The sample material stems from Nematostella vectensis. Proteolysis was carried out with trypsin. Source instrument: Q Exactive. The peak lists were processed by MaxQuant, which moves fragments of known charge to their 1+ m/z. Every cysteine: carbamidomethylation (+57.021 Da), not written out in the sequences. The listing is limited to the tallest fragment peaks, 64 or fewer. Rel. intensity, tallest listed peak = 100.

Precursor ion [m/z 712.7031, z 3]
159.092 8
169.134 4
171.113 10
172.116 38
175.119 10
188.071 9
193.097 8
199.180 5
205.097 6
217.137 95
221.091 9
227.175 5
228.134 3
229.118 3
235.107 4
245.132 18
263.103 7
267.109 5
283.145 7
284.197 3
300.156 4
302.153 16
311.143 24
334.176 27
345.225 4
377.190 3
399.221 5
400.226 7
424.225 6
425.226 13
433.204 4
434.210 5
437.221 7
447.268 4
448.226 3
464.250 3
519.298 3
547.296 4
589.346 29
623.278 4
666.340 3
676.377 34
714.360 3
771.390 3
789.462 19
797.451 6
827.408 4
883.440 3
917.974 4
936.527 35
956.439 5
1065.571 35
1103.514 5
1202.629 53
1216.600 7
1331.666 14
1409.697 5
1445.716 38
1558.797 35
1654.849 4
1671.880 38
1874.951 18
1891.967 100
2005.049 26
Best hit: MLGYLLNEHEFLSPFGIR
Certainty: 0.99
Chemical formula: C100H150N24O26S; Precursor error: +0.0 ppm; Species: Nematostella vectensis; Precursor neutral mass: 2135.087 Da
Fragment assignments: int. LG (171.113) | y1 (175.119) | int. GY-CO (193.097) | int. LL-CO (199.180) | int. FG (205.097) | a2 (217.137) | int. GY (221.091) | int. LL (227.175) | int. LN (228.134) | b2 (245.132) | int. EH (267.109) | b3 (302.153) | int. LGY (334.176) | y3 (345.225) | y5 (589.346) | y11^2 (666.340) | y6 (676.377) | y12-H2O^2 (714.360) | y13-NH3^2 (771.390) | y7 (789.462) | y15^2 (917.974) | y8 (936.527) | y9 (1065.571) | y10 (1202.629) | y11 (1331.666) | y12 (1445.716) | y13 (1558.797) | y14-NH3 (1654.849) | y14 (1671.880) | y16-NH3 (1874.951) | y16 (1891.967) | y17 (2005.049)